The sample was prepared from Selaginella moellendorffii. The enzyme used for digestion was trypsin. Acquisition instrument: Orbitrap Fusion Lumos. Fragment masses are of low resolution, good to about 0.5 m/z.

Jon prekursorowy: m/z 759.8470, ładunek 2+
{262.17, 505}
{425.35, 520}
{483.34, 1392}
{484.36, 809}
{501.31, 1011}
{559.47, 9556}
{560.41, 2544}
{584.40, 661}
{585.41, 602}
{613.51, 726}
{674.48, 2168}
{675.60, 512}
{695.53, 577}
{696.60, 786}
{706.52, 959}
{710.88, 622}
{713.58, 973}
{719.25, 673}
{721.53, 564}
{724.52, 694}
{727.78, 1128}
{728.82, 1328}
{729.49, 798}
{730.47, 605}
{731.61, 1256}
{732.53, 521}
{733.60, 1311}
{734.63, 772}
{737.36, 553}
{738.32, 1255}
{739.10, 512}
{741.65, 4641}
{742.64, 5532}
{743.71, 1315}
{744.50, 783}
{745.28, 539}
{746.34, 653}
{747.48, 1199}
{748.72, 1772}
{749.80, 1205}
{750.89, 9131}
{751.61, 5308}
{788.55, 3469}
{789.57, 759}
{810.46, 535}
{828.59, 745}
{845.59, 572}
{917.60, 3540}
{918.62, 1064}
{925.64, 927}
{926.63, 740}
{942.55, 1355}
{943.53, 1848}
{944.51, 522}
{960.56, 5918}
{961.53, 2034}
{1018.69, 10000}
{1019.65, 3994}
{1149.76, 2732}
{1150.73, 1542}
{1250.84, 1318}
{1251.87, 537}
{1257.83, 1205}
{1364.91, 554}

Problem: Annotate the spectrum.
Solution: 262.17 y2, 483.34 b5-H2O, 501.31 b5, 559.47 y5, 560.41 y5 isotope, 584.40 b6-H2O, 674.48 y6, 675.60 y6 isotope, 713.58 b7-H2O, 731.61 y13++ or b7, 750.89 precursor-H2O++, 788.55 y7, 789.57 y7 isotope, 828.59 b8-NH3, 845.59 b8, 917.60 y8, 918.62 y8 isotope, 942.55 b9-H2O, 943.53 b9-NH3, 944.51 b9-NH3 isotope, 960.56 b9, 961.53 b9 isotope, 1018.69 y9, 1019.65 y9 isotope, 1149.76 y10, 1150.73 y10 isotope, 1250.84 y11, 1251.87 y11 isotope, 1257.83 b12, 1364.91 y12

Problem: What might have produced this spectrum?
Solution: GPNTMTENDPSISR (very high, 99%)

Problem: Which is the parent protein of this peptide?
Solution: Protoporphyrinogen oxidase (SELMODRAFT_271323, D8S5L9), residues 64 to 77 (not unique: other genes encoding it, 1).

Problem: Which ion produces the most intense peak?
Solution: The ion observed at m/z 1018.69 is y9. It represents the last 9 residues (TENDPSISR), charge 1+.